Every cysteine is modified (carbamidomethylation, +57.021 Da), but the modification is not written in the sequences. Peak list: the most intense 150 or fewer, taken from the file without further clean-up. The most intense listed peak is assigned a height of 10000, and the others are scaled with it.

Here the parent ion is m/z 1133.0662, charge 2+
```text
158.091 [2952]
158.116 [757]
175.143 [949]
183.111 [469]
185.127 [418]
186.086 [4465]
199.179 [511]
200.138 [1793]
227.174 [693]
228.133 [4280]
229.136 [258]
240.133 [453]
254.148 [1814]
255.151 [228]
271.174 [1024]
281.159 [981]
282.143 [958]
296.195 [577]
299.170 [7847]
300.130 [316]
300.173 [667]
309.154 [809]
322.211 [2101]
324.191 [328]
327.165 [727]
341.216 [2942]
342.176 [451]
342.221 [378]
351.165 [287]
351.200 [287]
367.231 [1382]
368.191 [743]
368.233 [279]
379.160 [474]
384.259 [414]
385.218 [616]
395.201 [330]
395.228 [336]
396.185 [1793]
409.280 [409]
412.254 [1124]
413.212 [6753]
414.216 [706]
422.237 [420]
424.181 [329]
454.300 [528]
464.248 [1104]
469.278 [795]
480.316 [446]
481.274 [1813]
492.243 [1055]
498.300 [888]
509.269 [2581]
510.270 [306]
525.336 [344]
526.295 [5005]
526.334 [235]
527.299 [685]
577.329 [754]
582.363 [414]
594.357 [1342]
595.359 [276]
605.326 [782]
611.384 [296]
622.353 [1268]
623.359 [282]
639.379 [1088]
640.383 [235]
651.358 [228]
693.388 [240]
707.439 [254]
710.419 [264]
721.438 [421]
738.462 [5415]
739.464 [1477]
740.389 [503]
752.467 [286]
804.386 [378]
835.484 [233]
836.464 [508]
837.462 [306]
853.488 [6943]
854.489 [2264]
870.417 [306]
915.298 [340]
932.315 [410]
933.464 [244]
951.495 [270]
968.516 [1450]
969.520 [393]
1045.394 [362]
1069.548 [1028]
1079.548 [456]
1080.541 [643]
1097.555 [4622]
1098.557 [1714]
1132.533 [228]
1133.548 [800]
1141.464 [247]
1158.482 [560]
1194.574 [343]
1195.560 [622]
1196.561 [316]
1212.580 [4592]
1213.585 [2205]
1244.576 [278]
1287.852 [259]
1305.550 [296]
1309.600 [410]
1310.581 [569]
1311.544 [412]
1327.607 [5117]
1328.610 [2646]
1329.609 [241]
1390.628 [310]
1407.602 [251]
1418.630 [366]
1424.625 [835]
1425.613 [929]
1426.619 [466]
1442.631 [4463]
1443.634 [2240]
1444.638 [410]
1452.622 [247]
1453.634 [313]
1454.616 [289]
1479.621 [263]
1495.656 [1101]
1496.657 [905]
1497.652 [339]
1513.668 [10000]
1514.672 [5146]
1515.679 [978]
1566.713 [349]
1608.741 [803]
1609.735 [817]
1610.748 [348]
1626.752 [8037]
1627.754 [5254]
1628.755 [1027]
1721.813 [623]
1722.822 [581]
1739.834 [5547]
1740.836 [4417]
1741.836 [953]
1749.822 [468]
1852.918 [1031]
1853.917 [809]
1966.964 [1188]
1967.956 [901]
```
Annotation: no ion series assigned
ID: not identified

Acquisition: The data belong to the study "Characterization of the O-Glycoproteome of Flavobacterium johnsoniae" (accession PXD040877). The biological material was derived from Flavobacterium johnsoniae UW101. The sample: strain: UW101; material: soluble fraction; extract: SDS-PAGE gel bands, trypsin digest. Protease used: trypsin. Measured on Orbitrap Fusion Lumos.